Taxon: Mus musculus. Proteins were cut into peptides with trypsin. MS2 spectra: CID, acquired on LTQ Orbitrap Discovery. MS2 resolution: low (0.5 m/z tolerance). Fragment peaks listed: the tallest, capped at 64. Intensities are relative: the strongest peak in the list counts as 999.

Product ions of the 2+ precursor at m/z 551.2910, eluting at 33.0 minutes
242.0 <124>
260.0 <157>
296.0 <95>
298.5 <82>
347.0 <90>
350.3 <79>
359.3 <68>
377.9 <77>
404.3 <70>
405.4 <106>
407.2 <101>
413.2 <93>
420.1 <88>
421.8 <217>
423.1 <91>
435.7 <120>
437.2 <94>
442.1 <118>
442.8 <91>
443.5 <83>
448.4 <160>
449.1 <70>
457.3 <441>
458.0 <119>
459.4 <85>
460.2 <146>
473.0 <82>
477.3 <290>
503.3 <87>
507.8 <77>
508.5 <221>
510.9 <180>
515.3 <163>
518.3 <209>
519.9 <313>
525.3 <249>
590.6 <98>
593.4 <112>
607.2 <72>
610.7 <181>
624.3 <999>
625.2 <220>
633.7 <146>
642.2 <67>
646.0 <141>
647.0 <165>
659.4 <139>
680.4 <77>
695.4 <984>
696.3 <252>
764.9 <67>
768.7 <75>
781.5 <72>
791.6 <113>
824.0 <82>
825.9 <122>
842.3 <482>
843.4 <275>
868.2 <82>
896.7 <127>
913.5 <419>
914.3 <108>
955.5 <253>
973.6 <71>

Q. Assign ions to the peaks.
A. 477.3 = y4; 624.3 = y5; 695.4 = y6; 842.3 = y7; 421.8 = y7++; 913.5 = y8; 457.3 = y8++; 507.8 = y9++; 260.0 = b3; 407.2 = b4; 781.5 = b7; 868.2 = b8; 955.5 = b9; 242.0 = b3-H2O; 460.2 = b5-H2O or y4-NH3; 696.3 = y6 isotope; 843.4 = y7 isotope; 914.3 = y8 isotope

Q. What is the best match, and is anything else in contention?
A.
  STAFAFRSSK, very high, 99%

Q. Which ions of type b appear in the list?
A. b3, b4, b7, b8 and b9.

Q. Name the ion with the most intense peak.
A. m/z 624.3 is labelled y5, which refers to the last 5 residues (FRSSK), charge 1+.